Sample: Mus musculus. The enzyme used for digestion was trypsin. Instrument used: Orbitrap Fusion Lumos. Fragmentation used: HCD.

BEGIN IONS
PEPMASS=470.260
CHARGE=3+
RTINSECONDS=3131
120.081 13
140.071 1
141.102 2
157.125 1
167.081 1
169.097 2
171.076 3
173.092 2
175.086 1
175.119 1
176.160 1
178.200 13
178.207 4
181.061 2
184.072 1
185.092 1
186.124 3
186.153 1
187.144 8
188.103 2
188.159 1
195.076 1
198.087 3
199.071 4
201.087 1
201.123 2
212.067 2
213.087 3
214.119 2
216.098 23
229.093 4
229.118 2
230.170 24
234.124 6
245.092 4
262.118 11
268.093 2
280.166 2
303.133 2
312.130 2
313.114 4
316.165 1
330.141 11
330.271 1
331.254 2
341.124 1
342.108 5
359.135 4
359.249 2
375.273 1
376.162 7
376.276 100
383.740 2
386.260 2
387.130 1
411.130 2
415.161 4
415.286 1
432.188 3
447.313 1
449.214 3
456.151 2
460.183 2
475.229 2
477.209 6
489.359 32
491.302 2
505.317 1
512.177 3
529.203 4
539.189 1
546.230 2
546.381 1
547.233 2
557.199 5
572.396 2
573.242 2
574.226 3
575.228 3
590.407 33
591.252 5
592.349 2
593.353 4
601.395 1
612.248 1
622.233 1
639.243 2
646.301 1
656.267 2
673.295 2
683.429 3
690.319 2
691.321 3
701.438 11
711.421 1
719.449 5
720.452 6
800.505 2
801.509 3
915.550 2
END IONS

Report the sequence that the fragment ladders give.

The neutral mass of the precursor (m/z 470.260, 3+) is 1407.758 Da.

y series, C-terminal residue first, counted from water plus a proton (19.018):
y1 376.276: +357.258 = K(+229.16)
y2 489.359: +113.083 = L/I
y3 590.407: +101.048 = T
y4 719.449: +129.042 = E
Beyond the last y ion, up to the whole peptide (MH+): 689.32 = an open gap

b ions read from the N-terminal end; the starting point is a proton (1.007):
b2 216.098: +215.091 = a gap consistent with N + T, or Q + S
b3 330.141: +114.043 = N
b4 477.209: +147.068 = F
b5 591.252: +114.043 = N
b6 690.319: +99.067 = V

From these steps alone: [215.091]NFNVETLK[TMT6plex]. Any L could be I.

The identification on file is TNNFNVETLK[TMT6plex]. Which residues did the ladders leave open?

- TN: calculated 215.091, observed 215.091
The peptide's calculated mass is 1407.756 Da.

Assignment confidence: 99%
Marked peaks: 120.081 -> F immonium, 186.124 -> int NV-28, 188.103 -> a2, 198.087 -> b2-18, 199.071 -> b2-17, 201.123 -> int VE-28, 214.119 -> int NV, 216.098 -> b2, 229.093 -> int NN, 229.118 -> int VE, 230.170 -> whole tag, 234.124 -> int NF-28, 262.118 -> int NF, 312.130 -> b3-18, 313.114 -> b3-17, 330.141 -> b3, 359.249 -> y1-17, 376.162 -> int NNF, 376.276 -> y1, 449.214 -> a4, 460.183 -> b4-17, 475.229 -> int NFNV, 477.209 -> b4, 489.359 -> y2, 572.396 -> y3-18, 573.242 -> b5-18, 574.226 -> b5-17, 590.407 -> y3, 591.252 -> b5, 673.295 -> b6-17, 690.319 -> b6, 701.438 -> y4-18, 719.449 -> y4, 800.505 -> y5-18